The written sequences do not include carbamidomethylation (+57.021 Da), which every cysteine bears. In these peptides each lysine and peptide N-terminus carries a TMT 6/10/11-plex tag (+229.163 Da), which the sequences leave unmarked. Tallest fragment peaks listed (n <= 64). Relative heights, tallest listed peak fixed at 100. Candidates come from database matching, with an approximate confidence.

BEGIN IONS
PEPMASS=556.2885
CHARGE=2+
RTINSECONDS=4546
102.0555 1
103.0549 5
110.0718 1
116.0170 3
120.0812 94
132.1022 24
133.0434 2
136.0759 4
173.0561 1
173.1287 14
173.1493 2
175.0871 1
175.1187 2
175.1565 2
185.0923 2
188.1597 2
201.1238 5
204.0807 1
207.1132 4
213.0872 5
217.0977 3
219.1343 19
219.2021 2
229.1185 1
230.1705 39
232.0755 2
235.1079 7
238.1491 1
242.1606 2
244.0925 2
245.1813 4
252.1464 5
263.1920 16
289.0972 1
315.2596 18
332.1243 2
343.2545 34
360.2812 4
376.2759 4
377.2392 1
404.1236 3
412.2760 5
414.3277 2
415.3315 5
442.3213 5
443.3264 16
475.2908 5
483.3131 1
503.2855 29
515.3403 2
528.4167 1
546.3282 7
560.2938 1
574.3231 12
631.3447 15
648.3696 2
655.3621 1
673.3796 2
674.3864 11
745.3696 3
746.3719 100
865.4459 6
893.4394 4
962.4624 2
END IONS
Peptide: ICAGDFSL - near certain, 99%
Modified residues: only the fixed ones; Molecular formula: C46[13C]4H79N10[15N]O15S; Calculated mass: 1110.5582 Da; Precursor mass error: +3.8 ppm; Matched intensity: 75%; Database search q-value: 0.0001; Protein: Long-chain fatty acid transport protein 1 (Slc27a1, Q60714); Position in protein: 639-646; Residues whose order the peaks leave open: none
Ion assignments:
  120.0812 immonium F
  132.1022 y1
  133.0434 immonium C(cam)
  173.0561 internal-GD
  201.1238 y2-H2O
  204.0807 internal-CA-CO
  207.1132 internal-FS-CO
  217.0977 internal-FS-H2O
  219.1343 y2
  230.1705 tag ion
  232.0755 internal-CA
  235.1079 internal-FS
  244.0925 internal-AGD
  289.0972 internal-CAG
  315.2596 a1
  343.2545 b1
  404.1236 internal-CAGD
  475.2908 a2
  503.2855 b2
  546.3282 a3
  574.3231 b3
  631.3447 b4
  746.3719 b5
  865.4459 a6
  893.4394 b6
  962.4624 b7-H2O

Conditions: Taxon: Mus musculus. Conditions of this sample: material: skeletal muscle. The protease here was trypsin. Instrument of acquisition: Q Exactive HF.